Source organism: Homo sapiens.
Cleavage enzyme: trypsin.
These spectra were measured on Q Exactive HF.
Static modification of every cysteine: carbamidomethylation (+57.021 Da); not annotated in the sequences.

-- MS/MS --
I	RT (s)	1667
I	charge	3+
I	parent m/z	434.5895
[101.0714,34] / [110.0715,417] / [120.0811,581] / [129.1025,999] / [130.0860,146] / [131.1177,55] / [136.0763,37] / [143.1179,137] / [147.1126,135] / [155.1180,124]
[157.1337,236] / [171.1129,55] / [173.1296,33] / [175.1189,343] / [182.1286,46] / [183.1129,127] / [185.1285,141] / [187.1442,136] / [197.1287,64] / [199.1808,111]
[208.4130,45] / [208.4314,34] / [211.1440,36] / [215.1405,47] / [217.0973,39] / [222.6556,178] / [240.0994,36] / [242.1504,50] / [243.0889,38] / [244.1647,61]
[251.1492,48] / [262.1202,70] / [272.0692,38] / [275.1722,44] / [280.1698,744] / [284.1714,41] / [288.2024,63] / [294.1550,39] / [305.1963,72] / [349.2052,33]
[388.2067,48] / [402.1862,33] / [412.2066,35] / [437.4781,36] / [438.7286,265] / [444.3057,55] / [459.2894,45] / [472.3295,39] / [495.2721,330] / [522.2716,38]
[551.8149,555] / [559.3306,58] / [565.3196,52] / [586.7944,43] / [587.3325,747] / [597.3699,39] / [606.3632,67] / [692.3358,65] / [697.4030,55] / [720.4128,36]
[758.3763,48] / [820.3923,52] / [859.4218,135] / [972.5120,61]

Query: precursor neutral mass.
1300.747 Da, where the mass equals 3 times (m/z − 1.00728).

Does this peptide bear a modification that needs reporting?
None.

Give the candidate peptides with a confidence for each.
KAILTTDDRIR
Conf.: confident, 99%
Other candidates: n/a

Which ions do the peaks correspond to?
157.13 [int AI-CO]; 175.12 [y1+]; 182.13 [b2-H2O+]; 183.11 [b2-NH3+]; 185.13 [int AI]; 187.14 [int LT-CO]; 197.13 [int LT-H2O]; 215.14 [int LT]; 222.66 [y3++]; 280.17 [y4++]; 288.20 [y2+]; 388.21 [y6++]; 438.73 [y7++]; 444.31 [y3+]; 495.27 [y8++]; 551.81 [y9++]; 559.33 [y4+]; 587.33 [y10++]; 758.38 [y6-NH3+]; 859.42 [y7-NH3+]; 972.51 [y8-NH3+]